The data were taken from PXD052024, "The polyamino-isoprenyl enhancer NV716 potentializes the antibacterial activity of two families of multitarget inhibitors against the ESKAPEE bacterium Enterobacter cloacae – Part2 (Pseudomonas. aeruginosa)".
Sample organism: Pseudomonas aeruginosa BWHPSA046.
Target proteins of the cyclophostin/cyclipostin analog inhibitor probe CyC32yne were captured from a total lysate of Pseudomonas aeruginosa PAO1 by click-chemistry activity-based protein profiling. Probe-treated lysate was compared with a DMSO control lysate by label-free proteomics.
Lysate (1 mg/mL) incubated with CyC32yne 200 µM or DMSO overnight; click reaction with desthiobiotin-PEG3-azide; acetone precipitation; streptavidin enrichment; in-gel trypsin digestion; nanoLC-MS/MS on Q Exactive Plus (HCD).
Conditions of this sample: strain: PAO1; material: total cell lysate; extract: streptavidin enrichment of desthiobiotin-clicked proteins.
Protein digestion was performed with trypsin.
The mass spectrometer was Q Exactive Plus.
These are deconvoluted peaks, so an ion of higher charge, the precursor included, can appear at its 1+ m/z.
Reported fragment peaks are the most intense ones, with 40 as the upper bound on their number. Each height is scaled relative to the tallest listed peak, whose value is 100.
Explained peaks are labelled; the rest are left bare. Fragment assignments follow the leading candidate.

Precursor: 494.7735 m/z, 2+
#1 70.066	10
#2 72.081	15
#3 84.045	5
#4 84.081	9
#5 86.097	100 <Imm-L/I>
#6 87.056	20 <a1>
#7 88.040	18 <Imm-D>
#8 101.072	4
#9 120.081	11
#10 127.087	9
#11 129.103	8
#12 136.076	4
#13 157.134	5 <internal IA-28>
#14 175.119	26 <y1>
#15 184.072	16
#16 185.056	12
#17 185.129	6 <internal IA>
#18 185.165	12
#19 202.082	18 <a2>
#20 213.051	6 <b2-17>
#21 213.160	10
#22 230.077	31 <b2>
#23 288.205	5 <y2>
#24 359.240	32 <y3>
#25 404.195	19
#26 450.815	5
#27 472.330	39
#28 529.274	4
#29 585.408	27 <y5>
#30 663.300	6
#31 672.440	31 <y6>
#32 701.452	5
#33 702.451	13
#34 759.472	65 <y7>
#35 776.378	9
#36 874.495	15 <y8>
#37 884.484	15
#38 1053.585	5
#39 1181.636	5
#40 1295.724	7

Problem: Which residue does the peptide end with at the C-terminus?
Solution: Arginine, R.

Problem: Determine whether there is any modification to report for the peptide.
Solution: No modifications to list.

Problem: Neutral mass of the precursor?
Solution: Neutral mass = 2 × (m/z − 1.00728) = 987.532 Da.

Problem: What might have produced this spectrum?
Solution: NDSSLIAIR [99%]

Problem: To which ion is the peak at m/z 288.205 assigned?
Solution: The annotation at m/z 288.205 is y2, which stands for the last 2 residues (IR), charge 1+.

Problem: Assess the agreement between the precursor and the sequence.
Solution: The calculated m/z equals 494.7747; accordingly, the error equals -2.5 ppm.